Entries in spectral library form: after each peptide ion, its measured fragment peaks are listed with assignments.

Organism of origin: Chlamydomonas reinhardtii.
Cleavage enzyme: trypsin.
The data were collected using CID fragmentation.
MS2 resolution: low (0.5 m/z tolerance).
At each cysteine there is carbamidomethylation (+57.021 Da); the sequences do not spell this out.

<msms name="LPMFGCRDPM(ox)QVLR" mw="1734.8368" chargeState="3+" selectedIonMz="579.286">
<mass_to_charge>380.64 418.48 432.91 489.68 509.70 515.68 520.69 529.47 530.48 531.47 535.49 536.34 541.98 557.06 558.28 561.19 561.95 564.06 569.76 570.68 592.62 596.19 624.39 625.06 666.16 668.67 669.62 697.90 698.53 731.26 731.98 756.53 759.48 760.52 763.34 763.94 767.33 780.11 812.08 812.92</mass_to_charge>
<I>73 21 34 90 69 23 84 30 26 22 29 21 999 21 183 21 23 36 25 27 32 35 172 102 49 79 21 271 204 36 34 25 78 32 276 298 25 25 200 32</I>
<ion>"" "" "" "b8++" "" "" "" "" "" "" "" "" "y13+++" "" "" "" "" "" "" "" "" "" "y10++" "" "" "" "" "y11++" "" "" "" "" "y6" "y6 M+1" "y12++" "" "" "" "y13++" ""</ion>
</msms>
Reliability: near certain

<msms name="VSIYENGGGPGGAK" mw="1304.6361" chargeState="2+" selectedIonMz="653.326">
<mass_to_charge>282.14 400.24 420.32 429.21 435.27 463.20 486.24 503.86 543.28 560.38 561.24 574.29 580.25 587.21 592.20 593.30 600.26 601.31 604.00 604.93 621.42 625.52 626.45 631.00 632.12 635.34 636.47 642.06 644.50 645.32 714.31 715.26 843.36 844.39 975.50 1006.40 1007.43 1008.40 1119.64 1159.56</mass_to_charge>
<I>136 113 87 146 90 80 154 118 178 550 101 111 86 151 106 80 286 147 169 93 84 79 100 95 308 529 339 142 999 289 506 143 512 196 80 637 290 81 87 101</I>
<ion>"b3-H2O" "" "" "y5" "a4" "b4" "y6" "y11++" "y7" "y12++" "" "b5-H2O" "" "" "b5" "" "y8" "y8 M+1" "y13++" "" "" "" "" "" "" "" "" "" "parent-H2O++" "" "y9" "y9 M+1" "y10" "y10 M+1" "" "y11" "y11 M+1" "" "y12" "b13"</ion>
</msms>
Reliability: near certain